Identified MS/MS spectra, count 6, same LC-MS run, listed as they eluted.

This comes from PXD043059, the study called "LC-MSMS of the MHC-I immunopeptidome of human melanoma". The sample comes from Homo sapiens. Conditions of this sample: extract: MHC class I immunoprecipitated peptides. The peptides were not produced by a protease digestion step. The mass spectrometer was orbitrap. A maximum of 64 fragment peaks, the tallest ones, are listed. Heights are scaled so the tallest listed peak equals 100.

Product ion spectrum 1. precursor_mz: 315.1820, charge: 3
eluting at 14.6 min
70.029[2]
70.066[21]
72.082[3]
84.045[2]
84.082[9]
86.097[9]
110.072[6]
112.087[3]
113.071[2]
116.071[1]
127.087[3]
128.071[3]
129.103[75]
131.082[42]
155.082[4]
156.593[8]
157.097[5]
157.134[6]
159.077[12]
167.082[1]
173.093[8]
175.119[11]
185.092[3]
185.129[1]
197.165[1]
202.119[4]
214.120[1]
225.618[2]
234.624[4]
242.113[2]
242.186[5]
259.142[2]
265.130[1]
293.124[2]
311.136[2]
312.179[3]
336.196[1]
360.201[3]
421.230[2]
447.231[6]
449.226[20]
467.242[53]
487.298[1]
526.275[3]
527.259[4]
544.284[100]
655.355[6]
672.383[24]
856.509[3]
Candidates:
#1 SAIKPSGQR - 99%
Marked peaks: 70.066 (immonium P); 84.045 (immonium Q-17); 84.082 (immonium K-17); 86.097 (immonium L/I); 112.087 (immonium R-17); 131.082 (a2); 157.097 (PS-28 internal); 157.134 (AI-28 internal); 159.077 (b2); 167.082 (PS-18 internal); 175.119 (y1); 185.092 (PS internal); 185.129 (AI internal); 242.113 (PSG internal); 242.186 (IK internal); 312.179 (b7-18(2+)); 360.201 (y3); 447.231 (y4); 526.275 (y5-18); 527.259 (y5-17); 544.284 (y5); 655.355 (y6-17); 672.383 (y6); 856.509 (y8)

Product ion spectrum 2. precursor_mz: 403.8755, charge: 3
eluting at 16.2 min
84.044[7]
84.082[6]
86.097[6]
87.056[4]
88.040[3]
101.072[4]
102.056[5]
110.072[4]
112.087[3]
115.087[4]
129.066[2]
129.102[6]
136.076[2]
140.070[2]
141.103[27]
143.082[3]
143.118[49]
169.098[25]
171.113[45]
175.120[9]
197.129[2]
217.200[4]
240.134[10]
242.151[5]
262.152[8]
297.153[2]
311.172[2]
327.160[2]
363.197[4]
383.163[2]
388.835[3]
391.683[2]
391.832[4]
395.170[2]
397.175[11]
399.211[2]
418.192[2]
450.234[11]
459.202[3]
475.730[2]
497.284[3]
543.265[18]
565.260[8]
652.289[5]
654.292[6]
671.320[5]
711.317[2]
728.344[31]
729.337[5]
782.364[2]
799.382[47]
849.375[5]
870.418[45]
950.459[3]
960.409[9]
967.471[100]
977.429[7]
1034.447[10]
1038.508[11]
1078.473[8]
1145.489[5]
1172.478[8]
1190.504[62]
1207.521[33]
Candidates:
#1 NTKTISDSTSR - 90%
Marked peaks: 84.082 (immonium K-17); 86.097 (immonium L/I); 87.056 (a1); 88.040 (immonium D); 112.087 (immonium R-17); 175.120 (y1); 262.152 (y2); 363.197 (y3); 450.234 (y4); 565.260 (y5); 652.289 (y6)

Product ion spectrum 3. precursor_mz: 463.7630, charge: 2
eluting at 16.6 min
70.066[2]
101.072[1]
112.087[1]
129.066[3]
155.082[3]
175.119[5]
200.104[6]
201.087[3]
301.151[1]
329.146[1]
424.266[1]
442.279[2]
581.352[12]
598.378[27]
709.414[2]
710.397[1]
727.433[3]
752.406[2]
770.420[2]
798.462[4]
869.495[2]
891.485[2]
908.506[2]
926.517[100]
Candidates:
#1 GAAEPVARR - 99%
Marked peaks: 70.066 (immonium P); 101.072 (a2); 112.087 (immonium R-17); 129.066 (b2); 175.119 (y1); 200.104 (b3); 301.151 (a4); 329.146 (b4); 424.266 (PVAR internal); 581.352 (y5-17); 598.378 (y5); 709.414 (y6-18); 710.397 (y6-17); 752.406 (b8); 798.462 (y7); 869.495 (y8); 926.517 (precursor)

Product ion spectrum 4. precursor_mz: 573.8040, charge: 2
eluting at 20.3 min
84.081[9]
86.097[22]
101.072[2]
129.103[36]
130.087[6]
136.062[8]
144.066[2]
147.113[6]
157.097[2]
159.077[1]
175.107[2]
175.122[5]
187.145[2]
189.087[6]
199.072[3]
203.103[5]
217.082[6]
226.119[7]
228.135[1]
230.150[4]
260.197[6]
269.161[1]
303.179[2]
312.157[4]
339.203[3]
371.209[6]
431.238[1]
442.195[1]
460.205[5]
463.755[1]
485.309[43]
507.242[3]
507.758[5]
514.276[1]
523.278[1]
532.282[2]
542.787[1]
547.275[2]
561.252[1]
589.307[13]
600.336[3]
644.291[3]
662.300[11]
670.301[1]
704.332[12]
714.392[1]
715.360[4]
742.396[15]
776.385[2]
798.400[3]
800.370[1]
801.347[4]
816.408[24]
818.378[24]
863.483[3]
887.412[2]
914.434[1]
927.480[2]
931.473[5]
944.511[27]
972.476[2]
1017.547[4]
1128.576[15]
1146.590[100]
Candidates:
#1 TTKTDDPQLK - 99%
Marked peaks: 84.081 (immonium K-17); 86.097 (immonium L/I); 101.072 (immonium Q); 129.103 (y1-18); 130.087 (y1-17); 147.113 (y1); 175.107 (a2); 203.103 (b2); 260.197 (y2); 339.203 (PQL internal); 460.205 (KTDD internal); 463.755 (y8-18(2+)); 485.309 (y4); 514.276 (y9-18(2+)); 523.278 (y9(2+)); 547.275 (b5); 600.336 (y5); 644.291 (b6-18); 662.300 (b6); 715.360 (y6); 798.400 (y7-18); 816.408 (y7); 887.412 (b8); 927.480 (y8-17); 944.511 (y8)

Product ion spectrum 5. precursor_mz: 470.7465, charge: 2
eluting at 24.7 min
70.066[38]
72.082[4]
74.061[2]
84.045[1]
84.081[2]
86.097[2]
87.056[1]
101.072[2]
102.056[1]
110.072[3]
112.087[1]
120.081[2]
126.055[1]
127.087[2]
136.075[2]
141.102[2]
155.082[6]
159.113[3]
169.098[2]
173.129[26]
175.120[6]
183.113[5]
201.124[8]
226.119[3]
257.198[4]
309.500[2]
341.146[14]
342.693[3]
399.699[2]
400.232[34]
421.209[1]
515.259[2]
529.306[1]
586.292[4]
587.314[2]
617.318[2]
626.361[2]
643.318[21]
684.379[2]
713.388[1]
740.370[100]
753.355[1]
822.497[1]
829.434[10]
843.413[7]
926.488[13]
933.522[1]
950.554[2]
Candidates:
#1 TVPGADPQR - 99%
Marked peaks: 70.066 (immonium P); 72.082 (immonium V); 74.061 (a1); 84.045 (immonium Q-17); 101.072 (immonium Q); 112.087 (immonium R-17); 127.087 (PG-28 internal); 155.082 (PG internal); 173.129 (a2); 175.120 (y1); 183.113 (b2-18); 201.124 (b2); 226.119 (PQ internal); 341.146 (DPQ internal); 400.232 (y3); 515.259 (y4); 586.292 (y5); 643.318 (y6); 740.370 (y7)

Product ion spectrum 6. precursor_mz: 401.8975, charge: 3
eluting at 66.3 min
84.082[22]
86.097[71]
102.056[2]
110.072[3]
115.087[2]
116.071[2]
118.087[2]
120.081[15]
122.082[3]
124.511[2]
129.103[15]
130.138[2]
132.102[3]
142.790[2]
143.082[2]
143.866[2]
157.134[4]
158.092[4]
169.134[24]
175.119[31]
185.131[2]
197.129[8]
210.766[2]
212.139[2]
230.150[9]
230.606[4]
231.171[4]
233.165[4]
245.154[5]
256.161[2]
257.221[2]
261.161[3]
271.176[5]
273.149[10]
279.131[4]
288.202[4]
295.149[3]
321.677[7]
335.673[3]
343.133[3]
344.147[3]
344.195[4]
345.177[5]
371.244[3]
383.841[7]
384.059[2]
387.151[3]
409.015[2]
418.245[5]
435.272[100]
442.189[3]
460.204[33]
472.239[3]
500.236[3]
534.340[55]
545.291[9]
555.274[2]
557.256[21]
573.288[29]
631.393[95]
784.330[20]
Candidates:
#1 TKDDIPVFLR - 99%
Marked peaks: 84.082 (immonium K-17); 86.097 (immonium L/I); 120.081 (immonium F); 158.092 (y1-17); 169.134 (PV-28 internal); 175.119 (y1); 197.129 (PV internal); 212.139 (b2-18); 230.150 (b2); 230.606 (b4(2+)); 233.165 (FL-28 internal); 261.161 (FL internal); 271.176 (y2-17); 288.202 (y2); 335.673 (b6(2+)); 344.147 (DDI internal); 344.195 (PVF internal); 345.177 (b3); 418.245 (y3-17); 435.272 (y3); 442.189 (b4-18); 460.204 (b4); 472.239 (KDDI internal); 534.340 (y4); 545.291 (a5); 555.274 (b5-18); 573.288 (b5); 631.393 (y5)